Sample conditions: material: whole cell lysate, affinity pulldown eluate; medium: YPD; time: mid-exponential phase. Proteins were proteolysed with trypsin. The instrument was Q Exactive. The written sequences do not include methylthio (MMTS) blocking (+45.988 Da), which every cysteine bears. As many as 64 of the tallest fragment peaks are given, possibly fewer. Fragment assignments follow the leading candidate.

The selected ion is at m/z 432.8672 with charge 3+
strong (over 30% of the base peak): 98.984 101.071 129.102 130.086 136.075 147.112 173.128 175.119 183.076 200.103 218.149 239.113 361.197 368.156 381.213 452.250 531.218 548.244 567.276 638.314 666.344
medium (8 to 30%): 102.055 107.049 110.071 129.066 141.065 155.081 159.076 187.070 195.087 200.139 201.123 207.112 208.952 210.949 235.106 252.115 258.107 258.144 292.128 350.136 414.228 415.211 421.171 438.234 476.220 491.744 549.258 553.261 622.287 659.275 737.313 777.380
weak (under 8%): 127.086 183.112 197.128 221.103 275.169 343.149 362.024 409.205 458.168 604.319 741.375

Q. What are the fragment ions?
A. 101.071 = Imm-Q, 102.055 = Imm-E, 110.071 = Imm-H, 129.102 = y1-H2O+, 130.086 = y1-NH3+, 136.075 = Imm-Y, 147.112 = y1+, 159.076 = internal AD-CO, 187.070 = internal AD, 200.103 = internal QA, 200.139 = y2-H2O+, 201.123 = y2-NH3+, 207.112 = internal AY-CO, 218.149 = y2+, 221.103 = b2-H2O+, 235.106 = internal AY, 239.113 = b2+, 258.107 = internal ADA, 292.128 = internal YQ, 350.136 = internal DAY, 368.156 = b3+, 381.213 = y3+, 421.171 = internal EYQ, 452.250 = y4+, 531.218 = b4+, 567.276 = y5+, 638.314 = y6+, 659.275 = b5+

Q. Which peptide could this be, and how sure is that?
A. THEYQADAYAK (secure)

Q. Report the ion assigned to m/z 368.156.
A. The identity of the m/z 368.156 peak is b3+: the first 3 residues (THE), charge 1+.

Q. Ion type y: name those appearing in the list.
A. y1, y2, y3, y4, y5 and y6.

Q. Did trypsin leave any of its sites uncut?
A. There are none.

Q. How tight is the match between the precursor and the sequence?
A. With a calculated m/z of 432.8667, the error comes to +1.2 ppm.